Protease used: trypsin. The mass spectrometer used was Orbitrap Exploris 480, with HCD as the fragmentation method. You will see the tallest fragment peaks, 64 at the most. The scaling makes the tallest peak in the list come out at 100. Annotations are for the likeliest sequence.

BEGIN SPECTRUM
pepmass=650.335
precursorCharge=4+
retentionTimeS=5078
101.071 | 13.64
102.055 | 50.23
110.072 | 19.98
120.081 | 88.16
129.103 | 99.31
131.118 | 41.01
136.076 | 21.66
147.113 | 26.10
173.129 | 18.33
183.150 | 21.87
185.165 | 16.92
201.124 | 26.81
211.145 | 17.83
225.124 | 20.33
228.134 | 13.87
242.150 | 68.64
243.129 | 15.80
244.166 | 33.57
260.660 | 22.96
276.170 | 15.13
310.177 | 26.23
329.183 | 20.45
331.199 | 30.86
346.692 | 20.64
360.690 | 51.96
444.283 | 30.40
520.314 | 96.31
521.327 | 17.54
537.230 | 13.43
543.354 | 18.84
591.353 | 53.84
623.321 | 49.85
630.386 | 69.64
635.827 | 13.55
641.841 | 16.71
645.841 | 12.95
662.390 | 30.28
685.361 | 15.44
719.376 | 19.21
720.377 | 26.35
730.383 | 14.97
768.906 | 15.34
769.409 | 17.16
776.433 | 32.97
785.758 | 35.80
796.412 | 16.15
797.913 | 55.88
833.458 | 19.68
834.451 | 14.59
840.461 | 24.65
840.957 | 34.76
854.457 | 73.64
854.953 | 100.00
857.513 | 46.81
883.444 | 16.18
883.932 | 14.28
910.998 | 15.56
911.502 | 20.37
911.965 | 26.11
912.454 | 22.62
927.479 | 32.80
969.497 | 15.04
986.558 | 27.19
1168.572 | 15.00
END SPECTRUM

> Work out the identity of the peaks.
y_1 +K 147.113
y_2 +Y 310.177
y_4 +PL 520.314
y_4(2+) 260.660
y_5 +A 591.353
y_6 +A 662.390
y_7 +N 776.433
y_16(2+) 883.444
b_2 +FK 276.170
b_5 +AEF 623.321
b_6 +P 720.377
b_6(2+) 360.690
b_7 +I 833.458
b_12(2+) 719.376
b_13(2+) +V 768.906
b_16(2+) +NGD 911.965
y_1-18 129.103
precursor-18(4+) 645.841
imm(E) 102.055
imm(F) 120.081
imm(Y) 136.076
b_13(2+) isotope 769.409

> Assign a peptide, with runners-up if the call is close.
FKAEFPIFDKVDVNGDNAAPLYK
P(correct): 99%
Apparently also in the isolation window: LQSPDDERKQIVTVEGGLSVISPK/4 at m/z 649.60, with b_2 242.150, y_2 244.166, b_3 329.183, y_3 331.199, y_4 444.283, y_5 543.354, y_6 630.386, y_9 857.513, y_10 986.558